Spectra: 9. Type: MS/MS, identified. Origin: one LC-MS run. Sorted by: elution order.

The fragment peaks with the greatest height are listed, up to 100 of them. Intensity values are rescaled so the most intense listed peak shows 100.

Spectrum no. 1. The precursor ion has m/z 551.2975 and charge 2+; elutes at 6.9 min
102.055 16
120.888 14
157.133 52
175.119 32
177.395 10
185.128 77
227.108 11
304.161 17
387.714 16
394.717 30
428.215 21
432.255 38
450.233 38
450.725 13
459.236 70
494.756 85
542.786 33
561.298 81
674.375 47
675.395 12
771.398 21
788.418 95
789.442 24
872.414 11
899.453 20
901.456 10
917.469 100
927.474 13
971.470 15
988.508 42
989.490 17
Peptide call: LAENIEKER
Assignment confidence: 0.99
Also possible: none found
PTMs: none; Explained intensity: 88%; Cleavages seen: 8 of 8; Protein: Rubrerythrin family protein (CPZ25_011190, A0A4P9C8N2)
Matched peaks: {"175.119": "y1 +R", "304.161": "y2 +E", "432.255": "y3 +K", "561.298": "y4 +E", "674.375": "y5 +I", "788.418": "y6 +N", "394.717": "y6(2+)", "917.469": "y7 +E", "459.236": "y7(2+)", "988.508": "y8 +A", "494.756": "y8(2+)", "185.128": "b2 +LA", "428.215": "b4 +EN", "927.474": "b8", "771.398": "y6-NH3", "899.453": "y7-H2O", "450.233": "y7-H2O(2+)", "450.725": "y7-NH3(2+)", "971.470": "y8-NH3", "157.133": "a2", "542.786": "precursor-NH3(2+)", "102.055": "immonium E"}

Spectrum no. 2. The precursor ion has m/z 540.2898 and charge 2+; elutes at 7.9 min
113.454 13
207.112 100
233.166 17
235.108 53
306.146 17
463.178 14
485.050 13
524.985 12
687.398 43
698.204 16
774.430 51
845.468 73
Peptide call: SFASPESVKK
Assignment confidence: 0.90
Also possible: none found
PTMs: none; Explained intensity: 80%; Cleavages seen: 3 of 9; Protein: ATP phosphoribosyltransferase regulatory subunit (hisZ, A0A4V1GM46)
Matched peaks: {"687.398": "y6", "774.430": "y7 +S", "845.468": "y8 +A", "235.108": "b2 +SF", "306.146": "b3 +A", "207.112": "a2"}

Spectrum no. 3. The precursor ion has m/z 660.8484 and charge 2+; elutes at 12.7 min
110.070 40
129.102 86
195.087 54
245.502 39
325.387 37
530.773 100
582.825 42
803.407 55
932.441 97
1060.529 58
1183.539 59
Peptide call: FLKENDNATIR
Assignment confidence: 0.90
Also possible: none found
PTMs: none; Explained intensity: 46%; Cleavages seen: 3 of 10; Protein: Elongation factor P (efp, A0A4P9CCF5)
Matched peaks: {"803.407": "y7", "1060.529": "y9 +KE", "530.773": "y9(2+)", "932.441": "b8"}

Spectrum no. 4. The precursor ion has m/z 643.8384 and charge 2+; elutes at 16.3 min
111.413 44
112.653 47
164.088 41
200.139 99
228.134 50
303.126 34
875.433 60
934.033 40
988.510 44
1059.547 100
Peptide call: NIAISNEQIER
Assignment confidence: 0.90
Also possible: none found
PTMs: none; Explained intensity: 63%; Cleavages seen: 3 of 10; Protein: Glutamine synthetase (CPZ25_011200, A0A4P9CAY2)
Matched peaks: {"875.433": "y7", "988.510": "y8 +I", "1059.547": "y9 +A", "228.134": "b2 +NI", "200.139": "a2"}

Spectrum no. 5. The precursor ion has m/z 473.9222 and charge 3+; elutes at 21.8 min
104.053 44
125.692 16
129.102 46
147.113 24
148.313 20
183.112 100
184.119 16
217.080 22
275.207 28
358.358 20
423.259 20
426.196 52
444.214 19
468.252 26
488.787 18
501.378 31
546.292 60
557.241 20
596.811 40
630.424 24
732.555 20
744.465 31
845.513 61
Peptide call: QVTDMTNELLKK
Assignment confidence: 0.99
Also possible: none found
PTMs: none; Explained intensity: 72%; Cleavages seen: 9 of 11; Protein: Toxic anion resistance protein (CPZ25_000255, A0A4P9C3D2)
Matched peaks: {"147.113": "y1 +K", "275.207": "y2 +K", "501.378": "y4 +LL", "630.424": "y5 +E", "744.465": "y6 +N", "845.513": "y7 +T", "423.259": "y7(2+)", "488.787": "y8(2+) +M", "546.292": "y9(2+) +D", "596.811": "y10(2+) +T", "444.214": "b4", "129.102": "y1-H2O", "426.196": "b4-H2O", "557.241": "b5-H2O", "468.252": "precursor-NH3(3+)", "104.053": "immonium M"}

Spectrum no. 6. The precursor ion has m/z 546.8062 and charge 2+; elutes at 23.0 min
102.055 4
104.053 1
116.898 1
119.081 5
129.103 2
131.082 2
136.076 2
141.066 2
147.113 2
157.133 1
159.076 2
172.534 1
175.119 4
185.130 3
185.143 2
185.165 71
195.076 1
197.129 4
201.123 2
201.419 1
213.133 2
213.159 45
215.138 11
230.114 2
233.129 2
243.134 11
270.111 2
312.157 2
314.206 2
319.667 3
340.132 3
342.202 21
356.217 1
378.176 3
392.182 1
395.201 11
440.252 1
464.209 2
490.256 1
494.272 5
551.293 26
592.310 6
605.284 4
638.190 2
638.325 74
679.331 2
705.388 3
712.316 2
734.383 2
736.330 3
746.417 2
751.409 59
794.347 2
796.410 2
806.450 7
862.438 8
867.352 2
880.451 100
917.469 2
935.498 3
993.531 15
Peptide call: VLEISGVGYR
Assignment confidence: 0.99
Also possible: none found
PTMs: none; Explained intensity: 84%; Cleavages seen: 8 of 9; Protein: Large ribosomal subunit protein uL6 (rplF, A0A4P9C8I4)
Matched peaks: {"175.119": "y1 +R", "395.201": "y3 +GY", "494.272": "y4 +V", "551.293": "y5 +G", "638.325": "y6 +S", "319.667": "y6(2+)", "751.409": "y7 +I", "880.451": "y8 +E", "993.531": "y9 +L", "213.159": "b2 +VL", "342.202": "b3 +E", "378.176": "y3-NH3", "734.383": "y7-NH3", "862.438": "y8-H2O", "185.165": "a2", "314.206": "a3", "201.123": "int. IS", "215.138": "int. LE-CO", "243.134": "int. LE", "356.217": "int. LEI", "102.055": "immonium E", "136.076": "immonium Y"}

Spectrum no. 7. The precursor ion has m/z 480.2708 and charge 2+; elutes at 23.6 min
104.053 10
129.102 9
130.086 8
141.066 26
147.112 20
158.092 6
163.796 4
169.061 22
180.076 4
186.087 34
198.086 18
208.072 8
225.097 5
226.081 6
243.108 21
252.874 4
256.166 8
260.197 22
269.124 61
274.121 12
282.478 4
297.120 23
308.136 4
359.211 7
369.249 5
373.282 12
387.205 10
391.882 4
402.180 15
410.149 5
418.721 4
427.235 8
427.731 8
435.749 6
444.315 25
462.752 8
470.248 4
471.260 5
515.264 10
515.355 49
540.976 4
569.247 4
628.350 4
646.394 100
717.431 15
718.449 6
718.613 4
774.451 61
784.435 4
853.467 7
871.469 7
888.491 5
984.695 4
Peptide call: ANGAMAALLK
Assignment confidence: 0.99
Also possible: none found
PTMs: none; Explained intensity: 67%; Cleavages seen: 9 of 9; Protein: Formate--tetrahydrofolate ligase (fhs, A0A4P9C900)
Matched peaks: {"147.112": "y1 +K", "260.197": "y2 +L", "373.282": "y3 +L", "444.315": "y4 +A", "515.355": "y5 +A", "646.394": "y6 +M", "717.431": "y7 +A", "774.451": "y8 +G", "888.491": "y9 +N", "186.087": "b2 +AN", "243.108": "b3 +G", "129.102": "y1-H2O", "130.086": "y1-NH3", "871.469": "y9-NH3", "169.061": "b2-NH3", "225.097": "b3-H2O", "226.081": "b3-NH3", "297.120": "b4-NH3", "569.247": "b7-H2O", "158.092": "a2", "471.260": "precursor-H2O(2+)", "256.166": "int. AAL", "274.121": "int. AMA", "369.249": "int. AALL", "387.205": "int. MAAL", "104.053": "immonium M"}

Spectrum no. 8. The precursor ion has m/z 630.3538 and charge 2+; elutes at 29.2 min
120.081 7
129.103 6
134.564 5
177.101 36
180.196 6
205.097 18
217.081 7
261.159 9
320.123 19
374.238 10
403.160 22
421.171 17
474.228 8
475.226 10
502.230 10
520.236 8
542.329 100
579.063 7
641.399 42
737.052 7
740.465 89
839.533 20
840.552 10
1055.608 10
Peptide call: GFDTVVVPALGGK
Assignment confidence: 0.99
Also possible: none found
PTMs: none; Explained intensity: 89%; Cleavages seen: 8 of 12; Protein: 4Fe-4S dicluster domain-containing protein (CPZ25_006590, A0A4P9C6H4)
Matched peaks: {"261.159": "y3 +GGK", "374.238": "y4 +L", "542.329": "y6 +PA", "641.399": "y7 +V", "740.465": "y8 +V", "839.533": "y9 +V", "1055.608": "y11 +DT", "205.097": "b2 +GF", "320.123": "b3 +D", "421.171": "b4 +T", "520.236": "b5 +V", "129.103": "y1-H2O", "403.160": "b4-H2O", "502.230": "b5-H2O", "177.101": "a2", "217.081": "int. DT", "120.081": "immonium F"}

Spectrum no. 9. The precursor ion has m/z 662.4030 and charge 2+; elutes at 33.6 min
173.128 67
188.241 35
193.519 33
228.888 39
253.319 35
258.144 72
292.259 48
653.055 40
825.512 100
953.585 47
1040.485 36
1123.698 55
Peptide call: SIGIQPDIIVLR
Assignment confidence: 0.90
Also possible: none found
PTMs: none; Explained intensity: 56%; Cleavages seen: 4 of 11; Protein: CTP synthase (pyrG, A0A4P9CAG8)
Matched peaks: {"825.512": "y7", "953.585": "y8 +Q", "1123.698": "y10 +GI", "258.144": "b3 +SIG", "173.128": "a2"}

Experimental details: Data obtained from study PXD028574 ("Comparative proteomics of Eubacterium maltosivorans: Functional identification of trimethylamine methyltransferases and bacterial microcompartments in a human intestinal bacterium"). The specimen is from Eubacterium maltosivorans. Eubacterium maltosivorans, a human gut bacterium, was grown on different quaternary amines (carnitine, choline, betaine) and a further condition to identify proteins such as trimethylamine methyltransferases and bacterial microcompartment proteins involved in their degradation. Each condition was done in two biological replicates and analysed by shotgun proteomics. The sample: material: cells; medium: basal medium with 2.5 g/L peptone and 2.5 g/L yeast extract; time: late exponential phase. The protease used was trypsin. Fragment spectra were generated by HCD and measured on Orbitrap Exploris 480.